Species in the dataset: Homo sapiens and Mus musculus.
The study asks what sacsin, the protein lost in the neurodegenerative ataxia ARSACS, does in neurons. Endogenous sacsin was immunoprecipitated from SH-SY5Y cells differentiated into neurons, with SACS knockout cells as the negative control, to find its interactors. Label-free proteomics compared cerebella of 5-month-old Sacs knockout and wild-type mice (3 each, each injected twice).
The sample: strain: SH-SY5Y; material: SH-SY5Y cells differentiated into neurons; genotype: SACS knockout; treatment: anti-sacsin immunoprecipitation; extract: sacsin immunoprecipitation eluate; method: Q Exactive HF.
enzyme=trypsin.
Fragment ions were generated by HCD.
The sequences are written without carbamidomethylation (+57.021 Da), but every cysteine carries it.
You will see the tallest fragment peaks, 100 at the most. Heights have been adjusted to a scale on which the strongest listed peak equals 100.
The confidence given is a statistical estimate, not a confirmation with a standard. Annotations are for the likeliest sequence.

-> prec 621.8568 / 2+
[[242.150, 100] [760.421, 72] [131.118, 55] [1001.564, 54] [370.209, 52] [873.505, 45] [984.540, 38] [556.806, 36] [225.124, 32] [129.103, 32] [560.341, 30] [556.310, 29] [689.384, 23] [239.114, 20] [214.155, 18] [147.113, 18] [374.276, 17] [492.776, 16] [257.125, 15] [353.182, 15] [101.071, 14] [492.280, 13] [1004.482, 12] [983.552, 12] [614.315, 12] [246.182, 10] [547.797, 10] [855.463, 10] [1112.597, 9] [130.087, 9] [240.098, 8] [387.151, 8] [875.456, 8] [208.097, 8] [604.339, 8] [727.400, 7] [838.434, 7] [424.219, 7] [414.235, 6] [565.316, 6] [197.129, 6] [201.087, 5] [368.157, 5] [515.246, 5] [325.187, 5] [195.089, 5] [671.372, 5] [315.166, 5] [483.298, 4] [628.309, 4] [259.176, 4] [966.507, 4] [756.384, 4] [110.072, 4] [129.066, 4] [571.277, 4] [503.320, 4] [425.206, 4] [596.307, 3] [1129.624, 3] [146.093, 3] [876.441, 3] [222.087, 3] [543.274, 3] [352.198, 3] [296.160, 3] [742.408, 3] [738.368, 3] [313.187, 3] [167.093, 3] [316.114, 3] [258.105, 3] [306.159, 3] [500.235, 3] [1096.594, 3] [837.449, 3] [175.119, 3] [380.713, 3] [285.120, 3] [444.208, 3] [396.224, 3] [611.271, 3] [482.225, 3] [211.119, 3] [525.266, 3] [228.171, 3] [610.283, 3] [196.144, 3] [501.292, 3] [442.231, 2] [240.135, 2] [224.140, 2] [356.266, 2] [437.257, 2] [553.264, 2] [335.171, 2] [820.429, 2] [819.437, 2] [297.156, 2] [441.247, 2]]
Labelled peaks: y1 +K at 147.113; y2 +V at 246.182; y3 +K at 374.276; y4 +E at 503.320; y5 +G at 560.341; y6 +E at 689.384; y7 +A at 760.421; y7²⁺ at 380.713; y8 +I at 873.505; y8²⁺ at 437.257; y9 +Q at 1001.564; y10 +Q at 1129.624; y10²⁺ at 565.316; b2 +IQ at 242.150; b3 +Q at 370.209; b4 +I at 483.298; b10 at 1096.594; y1-H2O at 129.103; y1-NH3 at 130.087; y2-H2O at 228.171; y3-H2O at 356.266; y6-H2O at 671.372; y7-H2O at 742.408; y9-H2O at 983.552; y9-NH3 at 984.540; y9-H2O²⁺ at 492.280; y9-NH3²⁺ at 492.776; y10-NH3 at 1112.597; y10-H2O²⁺ at 556.310; y10-NH3²⁺ at 556.806; b2-H2O at 224.140; b2-NH3 at 225.124; b3-H2O at 352.198; b3-NH3 at 353.182; a2 at 214.155; int AE at 201.087; int QQ at 257.125; int GEK-H2O at 297.156; int QIA at 313.187; int GEK at 315.166; int EGE at 316.114; int AEGE at 387.151; int GEKV at 414.235; int QQIA at 441.247; int QIAE at 442.231; int EGEK at 444.208; imm. Q at 101.071
Candidate sequences:
#1 IQQIAEGEKVK: confident
Molecular formula: C54H95N15O18
Monoisotopic mass: 1241.6980 Da
Precursor mass error: +0.9 ppm
Intensity explained: 72%
Cleavages seen: 10 of 10
Neutral mass: 1241.699 Da
Stretches of unproven order: none